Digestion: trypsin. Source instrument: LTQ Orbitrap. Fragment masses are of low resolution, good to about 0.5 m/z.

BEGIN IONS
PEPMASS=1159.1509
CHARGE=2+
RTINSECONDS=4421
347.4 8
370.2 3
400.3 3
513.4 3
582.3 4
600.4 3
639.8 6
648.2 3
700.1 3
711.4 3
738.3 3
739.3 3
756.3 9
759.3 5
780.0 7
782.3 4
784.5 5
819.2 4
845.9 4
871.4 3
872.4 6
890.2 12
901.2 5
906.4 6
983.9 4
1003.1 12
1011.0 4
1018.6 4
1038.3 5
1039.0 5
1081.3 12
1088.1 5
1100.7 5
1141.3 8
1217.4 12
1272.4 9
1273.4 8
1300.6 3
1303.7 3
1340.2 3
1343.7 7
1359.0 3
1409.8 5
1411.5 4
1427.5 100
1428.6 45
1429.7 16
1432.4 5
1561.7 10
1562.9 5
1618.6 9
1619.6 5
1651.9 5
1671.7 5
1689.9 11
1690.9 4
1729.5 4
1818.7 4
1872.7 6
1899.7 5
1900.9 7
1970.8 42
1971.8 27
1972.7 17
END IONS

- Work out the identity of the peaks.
  759.3 [y7]; 1217.4 [y11]; 1427.5 [y13 +PL]; 1561.7 [y14 +K(+6)]; 1618.6 [y15 +G]; 1689.9 [y16 +A]; 1818.7 [y17 +E]; 1003.1 [y18 2+ +W]; 1038.3 [y19 2+ +A]; 1088.1 [y20 2+ +V]; 756.3 [b8]; 890.2 [b9 +K(+6)]; 1100.7 [b11 +PL]; 1300.6 [b13 +SI]; 1899.7 [b18]; 1970.8 [b19 +A]; 871.4 [y8-NH3]; 738.3 [b8-H2O]; 872.4 [b9-H2O]; 1411.5 [b14-H2O]; 1428.6 [y13 13C]; 1562.9 [y14 13C]; 1619.6 [y15 13C]; 1690.9 [y16 13C]; 1971.8 [b19 13C]

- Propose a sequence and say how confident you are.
  AAVAWEAGK(+6)PLSIEEIEVAPPK(+6)
ID confidence: almost certain
Close rivals: -

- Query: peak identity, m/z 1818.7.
  Ion y17 is the peak at m/z 1818.7: the last 17 residues (EAGKPLSIEEIEVAPPK), charge 1+.